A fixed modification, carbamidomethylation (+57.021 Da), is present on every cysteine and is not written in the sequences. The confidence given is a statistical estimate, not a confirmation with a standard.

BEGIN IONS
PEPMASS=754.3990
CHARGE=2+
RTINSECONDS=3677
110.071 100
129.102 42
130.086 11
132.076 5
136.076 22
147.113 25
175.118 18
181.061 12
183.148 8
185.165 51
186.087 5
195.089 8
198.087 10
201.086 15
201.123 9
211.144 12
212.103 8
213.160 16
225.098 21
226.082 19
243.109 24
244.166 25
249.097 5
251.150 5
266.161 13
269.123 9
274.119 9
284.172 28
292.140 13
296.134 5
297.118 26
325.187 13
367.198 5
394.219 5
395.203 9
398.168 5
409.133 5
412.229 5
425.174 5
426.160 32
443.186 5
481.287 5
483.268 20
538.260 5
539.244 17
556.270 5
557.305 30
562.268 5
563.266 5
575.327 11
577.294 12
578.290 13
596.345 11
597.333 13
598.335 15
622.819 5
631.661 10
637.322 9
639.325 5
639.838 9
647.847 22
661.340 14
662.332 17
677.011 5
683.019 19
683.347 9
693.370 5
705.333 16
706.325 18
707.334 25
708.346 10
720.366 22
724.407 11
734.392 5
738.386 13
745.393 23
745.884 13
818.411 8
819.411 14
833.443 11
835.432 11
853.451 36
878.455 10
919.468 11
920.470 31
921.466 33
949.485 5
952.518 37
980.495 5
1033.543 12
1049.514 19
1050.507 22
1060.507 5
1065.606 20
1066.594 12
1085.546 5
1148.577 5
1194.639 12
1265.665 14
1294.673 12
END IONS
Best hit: QNAELVEQLAQHK [99%]
PTMs: none
Calculated mass: 1506.7791 Da
Precursor mass error: +2.9 ppm
Intensity explained: 42%
Cleavages seen: 11 of 12
Source protein: proton-translocating NAD(P)(+) transhydrogenase (MEDL_67660, A0A8S3VMN0)
Protein positions: 148-160
Species: Mytilus edulis
Measured neutral mass: 1506.783 Da
Order not shown by the fragments: Q1-N2
Peak labels:
  110.071 imm. H
  129.102 y1-18
  952.518 y8
  853.451 y7
  426.160 b4-17
  284.172 y2
  297.118 b3-17
  147.113 y1
  243.109 b2
  745.393 parent-18(2+)
  225.098 b2-18
  1065.606 y9
  483.268 y4
  226.082 b2-17
  539.244 b5-17
  1265.665 y11
  266.161 y2-18
  745.884 parent-17(2+)
  1194.639 y10
  724.407 y6
  596.345 y5
  130.086 y1-17
  835.432 y7-18
  395.203 y3-17
  637.322 b6-18
  394.219 y3-18
  296.134 b3-18
  538.260 b5-18
  556.270 b5
  412.229 y3
  425.174 b4-18
  443.186 b4

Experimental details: Taxonomy: Mytilus edulis. Sample details: material: digestive gland mitochondria; extract: phosphoprotein enrichment; treatment: hypoxia-reoxygenation (10 min anoxia, 15 min reoxygenation). Proteolysis: trypsin. These spectra were measured on Q Exactive.